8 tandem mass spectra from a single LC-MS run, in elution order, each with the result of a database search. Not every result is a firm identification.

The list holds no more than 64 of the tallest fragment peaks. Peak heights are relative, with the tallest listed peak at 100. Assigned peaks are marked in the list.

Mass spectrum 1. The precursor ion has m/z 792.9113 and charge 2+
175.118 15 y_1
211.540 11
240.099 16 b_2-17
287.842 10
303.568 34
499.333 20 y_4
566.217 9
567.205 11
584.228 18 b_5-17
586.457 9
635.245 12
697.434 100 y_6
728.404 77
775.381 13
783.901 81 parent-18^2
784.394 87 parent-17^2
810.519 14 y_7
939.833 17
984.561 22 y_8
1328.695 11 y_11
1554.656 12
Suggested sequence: QQDQTC(pam)IPTPVKR, 0.99
Calculated monoisotopic mass: 1583.8090 Da; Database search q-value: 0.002; Source protein: Dihydropyrimidinase (DPYS, E1BFN6)

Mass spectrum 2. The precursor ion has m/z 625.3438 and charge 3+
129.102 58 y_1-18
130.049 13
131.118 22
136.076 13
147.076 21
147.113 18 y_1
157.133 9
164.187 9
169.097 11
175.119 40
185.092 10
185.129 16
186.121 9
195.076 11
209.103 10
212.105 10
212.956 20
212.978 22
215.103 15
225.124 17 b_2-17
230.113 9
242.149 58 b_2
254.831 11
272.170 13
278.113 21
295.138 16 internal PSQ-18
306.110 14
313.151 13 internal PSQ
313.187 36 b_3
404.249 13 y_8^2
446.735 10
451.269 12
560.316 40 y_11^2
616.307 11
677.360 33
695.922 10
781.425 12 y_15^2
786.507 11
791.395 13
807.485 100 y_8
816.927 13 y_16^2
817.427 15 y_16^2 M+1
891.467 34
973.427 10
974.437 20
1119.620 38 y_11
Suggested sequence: LQALAEEPSQPPARPAAK, 0.90
Calculated monoisotopic mass: 1873.0058 Da; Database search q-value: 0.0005; Source protein: Rho guanine nucleotide exchange factor 16 (ARHGEF16, A0AAF6DLE6)

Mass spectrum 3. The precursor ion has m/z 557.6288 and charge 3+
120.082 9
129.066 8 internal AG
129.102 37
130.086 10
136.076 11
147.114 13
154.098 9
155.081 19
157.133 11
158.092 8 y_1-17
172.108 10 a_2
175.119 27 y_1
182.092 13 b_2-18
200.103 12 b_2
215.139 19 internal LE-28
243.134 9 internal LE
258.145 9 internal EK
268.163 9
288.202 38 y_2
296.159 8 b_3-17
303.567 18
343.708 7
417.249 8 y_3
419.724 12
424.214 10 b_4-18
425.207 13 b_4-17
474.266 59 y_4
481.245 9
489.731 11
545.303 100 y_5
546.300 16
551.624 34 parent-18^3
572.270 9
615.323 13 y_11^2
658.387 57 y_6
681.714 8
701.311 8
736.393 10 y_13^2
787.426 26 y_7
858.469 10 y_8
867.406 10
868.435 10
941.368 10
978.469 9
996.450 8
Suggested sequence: QALEKENAELAGELR, 0.99
Calculated monoisotopic mass: 1669.8635 Da; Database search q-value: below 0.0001; Source protein: Myosin-11 (MYH11, A0A3Q1LWN6)

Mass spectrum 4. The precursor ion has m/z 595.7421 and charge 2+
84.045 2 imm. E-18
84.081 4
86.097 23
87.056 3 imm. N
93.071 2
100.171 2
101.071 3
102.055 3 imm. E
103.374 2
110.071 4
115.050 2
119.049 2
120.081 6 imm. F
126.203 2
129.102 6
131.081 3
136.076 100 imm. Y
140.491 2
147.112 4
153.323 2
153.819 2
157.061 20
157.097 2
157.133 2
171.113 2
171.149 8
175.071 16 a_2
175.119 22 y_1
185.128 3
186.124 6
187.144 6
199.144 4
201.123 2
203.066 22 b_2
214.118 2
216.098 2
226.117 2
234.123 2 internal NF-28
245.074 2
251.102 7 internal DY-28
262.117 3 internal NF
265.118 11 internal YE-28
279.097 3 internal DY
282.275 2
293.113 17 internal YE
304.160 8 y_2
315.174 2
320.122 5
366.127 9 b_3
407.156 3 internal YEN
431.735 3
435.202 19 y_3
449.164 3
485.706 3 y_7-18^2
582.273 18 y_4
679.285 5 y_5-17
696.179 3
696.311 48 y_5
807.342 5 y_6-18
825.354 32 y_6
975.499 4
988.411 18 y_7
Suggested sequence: SDYENFMER, 0.99
Calculated monoisotopic mass: 1189.4710 Da; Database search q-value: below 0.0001; Source protein: UDP-glucuronosyltransferase (LOC100140261, A0A3Q1M7T0)

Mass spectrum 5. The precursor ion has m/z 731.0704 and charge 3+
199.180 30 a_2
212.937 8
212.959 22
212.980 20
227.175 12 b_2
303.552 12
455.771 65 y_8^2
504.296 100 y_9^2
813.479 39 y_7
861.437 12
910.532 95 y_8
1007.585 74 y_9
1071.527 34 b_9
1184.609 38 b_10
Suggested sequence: LLQEESNKELPPPVQTQIK, 0.90
Calculated monoisotopic mass: 2190.1896 Da; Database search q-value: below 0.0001; Source protein: NADH dehydrogenase [ubiquinone] 1 alpha subcomplex assembly factor 2 (NDUFAF2, Q32P65)

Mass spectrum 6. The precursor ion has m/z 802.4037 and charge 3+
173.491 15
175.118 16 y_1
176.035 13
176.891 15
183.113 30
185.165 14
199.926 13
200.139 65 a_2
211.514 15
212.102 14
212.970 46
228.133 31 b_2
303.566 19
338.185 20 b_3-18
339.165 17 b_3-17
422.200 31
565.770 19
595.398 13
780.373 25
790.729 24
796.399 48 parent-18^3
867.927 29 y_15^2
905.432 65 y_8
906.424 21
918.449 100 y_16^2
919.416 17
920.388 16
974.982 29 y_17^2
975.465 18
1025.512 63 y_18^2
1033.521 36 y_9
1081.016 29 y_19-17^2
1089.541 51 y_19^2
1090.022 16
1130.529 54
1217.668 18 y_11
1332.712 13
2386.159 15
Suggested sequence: QVQTLTC(pam)EVDALKGTNESLER, 0.90
Calculated monoisotopic mass: 2404.1904 Da; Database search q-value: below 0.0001; Source protein: Vimentin (VIM, P48616)

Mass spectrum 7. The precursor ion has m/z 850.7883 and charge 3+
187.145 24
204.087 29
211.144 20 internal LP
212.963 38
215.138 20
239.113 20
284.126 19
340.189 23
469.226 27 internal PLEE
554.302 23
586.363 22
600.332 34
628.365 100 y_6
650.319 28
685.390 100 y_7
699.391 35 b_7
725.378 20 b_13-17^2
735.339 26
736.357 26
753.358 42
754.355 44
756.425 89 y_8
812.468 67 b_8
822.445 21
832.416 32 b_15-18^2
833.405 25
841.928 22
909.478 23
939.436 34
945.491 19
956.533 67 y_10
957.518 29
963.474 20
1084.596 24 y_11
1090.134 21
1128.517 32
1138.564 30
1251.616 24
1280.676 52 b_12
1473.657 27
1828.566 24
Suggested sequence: KLASQGNLPLEEWQSLAGPPSSKL, 0.90
Calculated monoisotopic mass: 2549.3490 Da; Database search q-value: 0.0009; Source protein: Peroxisomal bifunctional enzyme (EHHADH, A0AAA9SND8)

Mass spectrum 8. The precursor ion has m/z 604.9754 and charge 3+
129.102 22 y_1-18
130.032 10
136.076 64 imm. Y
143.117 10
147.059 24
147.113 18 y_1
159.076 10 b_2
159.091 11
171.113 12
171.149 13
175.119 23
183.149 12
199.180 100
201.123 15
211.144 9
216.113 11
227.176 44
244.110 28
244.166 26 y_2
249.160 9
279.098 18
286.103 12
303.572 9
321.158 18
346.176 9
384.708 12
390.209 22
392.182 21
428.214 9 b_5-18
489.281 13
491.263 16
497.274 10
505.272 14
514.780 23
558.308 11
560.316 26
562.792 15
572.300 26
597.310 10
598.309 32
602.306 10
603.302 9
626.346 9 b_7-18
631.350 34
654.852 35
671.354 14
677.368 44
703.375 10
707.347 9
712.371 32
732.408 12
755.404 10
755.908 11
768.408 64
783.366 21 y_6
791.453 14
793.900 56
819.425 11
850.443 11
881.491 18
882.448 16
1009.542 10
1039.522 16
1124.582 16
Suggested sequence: TGTVSVVC(pam)LVNDFYPK, 0.80 or GWAPTFIGYSLQGLC(pam)K as its M+1 isotope, 0.15
More than one peptide fits the precursor and some of the fragments.
Likely co-fragmented peptide: LLYDLADQLHAAVGASR, charge 3, m/z 604.99; its peaks: y_1 175.119, b_2 227.176, y_4 390.209, y_5 489.281, y_6 560.316, y_7 631.350, y_8 768.408, y_9 881.491, y_11 1124.582

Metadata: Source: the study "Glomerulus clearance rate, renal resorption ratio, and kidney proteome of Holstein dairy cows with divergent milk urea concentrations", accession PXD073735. The sample was prepared from Bos taurus. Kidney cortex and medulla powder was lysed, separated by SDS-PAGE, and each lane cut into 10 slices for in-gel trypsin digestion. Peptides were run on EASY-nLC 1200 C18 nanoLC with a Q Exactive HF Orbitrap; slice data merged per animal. Recorded for this sample: strain: German Holstein; material: kidney cortex and medulla; medium: total mixed ration, 15% crude protein. For digestion, trypsin was used. Acquisition was done on Q Exactive HF.